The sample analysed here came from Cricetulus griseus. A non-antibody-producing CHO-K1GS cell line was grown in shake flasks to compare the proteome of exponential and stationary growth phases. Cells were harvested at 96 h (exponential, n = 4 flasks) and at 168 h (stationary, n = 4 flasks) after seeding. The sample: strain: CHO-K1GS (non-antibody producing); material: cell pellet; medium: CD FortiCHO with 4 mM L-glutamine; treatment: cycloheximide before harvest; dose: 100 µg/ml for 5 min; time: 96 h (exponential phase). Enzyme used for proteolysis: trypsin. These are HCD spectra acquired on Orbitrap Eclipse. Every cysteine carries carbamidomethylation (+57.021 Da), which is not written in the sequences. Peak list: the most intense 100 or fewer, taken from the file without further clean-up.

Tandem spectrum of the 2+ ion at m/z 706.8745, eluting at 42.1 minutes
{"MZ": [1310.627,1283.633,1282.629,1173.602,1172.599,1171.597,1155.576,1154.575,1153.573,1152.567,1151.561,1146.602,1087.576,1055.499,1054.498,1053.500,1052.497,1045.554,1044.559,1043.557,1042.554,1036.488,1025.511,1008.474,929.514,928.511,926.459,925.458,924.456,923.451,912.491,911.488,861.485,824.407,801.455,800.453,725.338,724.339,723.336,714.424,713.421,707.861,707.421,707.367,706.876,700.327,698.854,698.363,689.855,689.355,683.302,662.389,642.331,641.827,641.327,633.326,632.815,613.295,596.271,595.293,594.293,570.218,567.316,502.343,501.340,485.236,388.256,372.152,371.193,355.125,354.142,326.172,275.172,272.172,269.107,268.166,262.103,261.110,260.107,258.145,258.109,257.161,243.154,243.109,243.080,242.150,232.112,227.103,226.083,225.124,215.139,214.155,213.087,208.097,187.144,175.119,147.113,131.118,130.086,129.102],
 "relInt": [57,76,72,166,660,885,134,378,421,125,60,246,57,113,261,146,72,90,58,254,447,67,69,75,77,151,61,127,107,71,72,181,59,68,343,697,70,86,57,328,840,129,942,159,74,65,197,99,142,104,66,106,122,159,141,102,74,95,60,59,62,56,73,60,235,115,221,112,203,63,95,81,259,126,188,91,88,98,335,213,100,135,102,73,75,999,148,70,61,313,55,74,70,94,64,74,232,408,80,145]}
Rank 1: LQENQSPDLLQK
Match confidence: high, 99%
Modified residues: none
Elemental formula: C60H101N17O22
Theoretical neutral mass: 1411.7307 Da
Precursor mass error: +2.6 ppm
Cleavages seen: 9 of 11
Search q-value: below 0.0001
Measured neutral mass: 1411.734 Da
Order taken from the database: L1-Q2, P7-D8
Annotated peaks:
  147.113 y1
  275.172 y2
  388.256 y3
  501.340 y4
  713.421 y6
  800.453 y7
  928.511 y8
  1042.554 y9
  1171.597 y10
  242.150 b2
  371.193 b3
  485.236 b4
  613.295 b5
  700.327 b6
  129.102 y1-H2O
  130.086 y1-NH3
  257.161 y2-H2O
  258.145 y2-NH3
  911.488 y8-NH3
  1282.629 y11-NH3
  641.327 y11-H2O^2
  225.124 b2-NH3
  596.271 b5-NH3
  683.302 b6-NH3
  1008.474 b9-NH3
  214.155 a2
  698.363 precursor-NH3^2
  706.876 precursor^2
  213.087 int(PD)
  243.109 int(NQ)
  258.109 int(QE)
  326.172 int(PDL)
  354.142 int(QEN-H2O)
  372.152 int(QEN)
  567.316 int(PDLLQ)
  243.154 b2 13C
  502.343 y4 13C
  641.827 y11-H2O^2 13C
  642.331 y11-H2O^2 13C2
  714.424 y6 13C
  801.455 y7 13C
  912.491 y8-NH3 13C
  929.514 y8 13C
  1043.557 y9 13C
  1044.559 y9 13C2
  1172.599 y10 13C
  1173.602 y10 13C2
  1283.633 y11-NH3 13C
Probable co-eluting peptide: VCVETVESGAMTK, charge 2, m/z 705.84; its peaks: b2 260.107, y6 594.293, y7 723.336, y9 923.451, y10 1052.497, y11 1151.561